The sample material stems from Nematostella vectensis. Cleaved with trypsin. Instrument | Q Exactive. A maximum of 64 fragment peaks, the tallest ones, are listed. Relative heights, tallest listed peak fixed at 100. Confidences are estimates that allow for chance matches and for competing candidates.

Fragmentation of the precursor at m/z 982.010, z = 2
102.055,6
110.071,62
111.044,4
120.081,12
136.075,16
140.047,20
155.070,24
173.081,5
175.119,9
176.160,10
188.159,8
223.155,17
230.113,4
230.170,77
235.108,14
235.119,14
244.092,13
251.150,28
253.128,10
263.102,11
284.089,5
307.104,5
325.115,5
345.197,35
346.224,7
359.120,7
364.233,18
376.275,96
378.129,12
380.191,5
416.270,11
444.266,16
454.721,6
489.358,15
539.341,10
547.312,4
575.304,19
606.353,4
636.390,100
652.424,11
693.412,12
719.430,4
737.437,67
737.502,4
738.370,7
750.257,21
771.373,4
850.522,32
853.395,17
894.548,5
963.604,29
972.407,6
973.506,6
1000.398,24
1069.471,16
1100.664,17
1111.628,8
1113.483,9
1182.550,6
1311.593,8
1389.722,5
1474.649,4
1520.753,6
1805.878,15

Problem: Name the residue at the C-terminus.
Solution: Lysine (K)

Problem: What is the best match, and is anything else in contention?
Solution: (+229.16)-DVMYDSEIEYIK(+229.16) - 99%

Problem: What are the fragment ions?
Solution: 102.055 E immonium | 136.075 Y immonium | 230.170 tag ion | 345.197 b1 | 376.275 y1 | 416.270 a2 | 444.266 b2 | 489.358 y2 | 547.312 a3 | 575.304 b3 | 652.424 y3 | 738.370 b4 | 853.395 b5 | 894.548 y5 | 973.506 precursor-NH3²⁺ | 1069.471 b7 | 1182.550 b8 | 1311.593 b9 | 1474.649 b10

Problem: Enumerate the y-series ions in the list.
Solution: y1, y2, y3 and y5.